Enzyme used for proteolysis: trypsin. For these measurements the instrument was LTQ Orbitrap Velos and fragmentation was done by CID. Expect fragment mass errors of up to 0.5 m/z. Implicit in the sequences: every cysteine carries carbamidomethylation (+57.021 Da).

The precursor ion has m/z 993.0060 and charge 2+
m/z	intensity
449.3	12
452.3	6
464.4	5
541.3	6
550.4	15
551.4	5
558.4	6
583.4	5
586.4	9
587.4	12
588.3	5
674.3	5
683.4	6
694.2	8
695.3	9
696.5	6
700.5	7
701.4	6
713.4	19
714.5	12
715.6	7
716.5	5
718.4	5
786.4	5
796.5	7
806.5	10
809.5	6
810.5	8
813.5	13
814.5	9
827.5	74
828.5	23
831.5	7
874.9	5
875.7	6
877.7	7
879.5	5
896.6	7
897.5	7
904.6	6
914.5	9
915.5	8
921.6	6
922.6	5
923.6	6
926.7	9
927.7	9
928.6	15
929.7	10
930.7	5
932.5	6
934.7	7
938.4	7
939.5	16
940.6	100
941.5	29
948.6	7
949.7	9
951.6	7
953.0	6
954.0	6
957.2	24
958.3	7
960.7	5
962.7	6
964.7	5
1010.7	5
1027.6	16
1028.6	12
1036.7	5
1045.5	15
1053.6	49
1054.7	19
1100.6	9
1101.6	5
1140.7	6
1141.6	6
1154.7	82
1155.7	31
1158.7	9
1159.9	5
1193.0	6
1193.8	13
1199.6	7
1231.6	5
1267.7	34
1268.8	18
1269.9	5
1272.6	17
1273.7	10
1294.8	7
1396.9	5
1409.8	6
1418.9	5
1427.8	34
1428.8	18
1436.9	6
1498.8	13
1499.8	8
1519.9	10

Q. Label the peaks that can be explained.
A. 449.3 -> y4; 550.4 -> y5; 713.4 -> y6; 827.5 -> y7; 940.6 -> y8; 1053.6 -> y9; 1154.7 -> y10; 1267.7 -> y11; 1427.8 -> y12; 1498.8 -> y13; 558.4 -> b6; 718.4 -> b7; 831.5 -> b8; 932.5 -> b9; 1045.5 -> b10; 1158.7 -> b11; 1272.6 -> b12; 809.5 -> y7-H2O; 810.5 -> y7-NH3; 923.6 -> y8-NH3; 1036.7 -> y9-NH3; 1409.8 -> y12-H2O; 927.7 -> y17-H2O^2; 541.3 -> b6-NH3; 700.5 -> b7-H2O; 813.5 -> b8-H2O; 914.5 -> b9-H2O; 1027.6 -> b10-H2O; 1140.7 -> b11-H2O; 1141.6 -> b11-NH3; 1418.9 -> b13-NH3; 1519.9 -> b14-NH3; 551.4 -> y5 M+1; 828.5 -> y7 M+1; 941.5 -> y8 M+1; 1028.6 -> b10-H2O M+1; 1054.7 -> y9 M+1; 1155.7 -> y10 M+1; 1159.9 -> b11 M+1; 1268.8 -> y11 M+1; 1273.7 -> b12 M+1; 1428.8 -> y12 M+1; 1499.8 -> y13 M+1

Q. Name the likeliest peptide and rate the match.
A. ITASNACLTIINYTSNTK, probability 99%

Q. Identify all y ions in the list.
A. y4, y5, y6, y7, y8, y9, y10, y11, y12 and y13.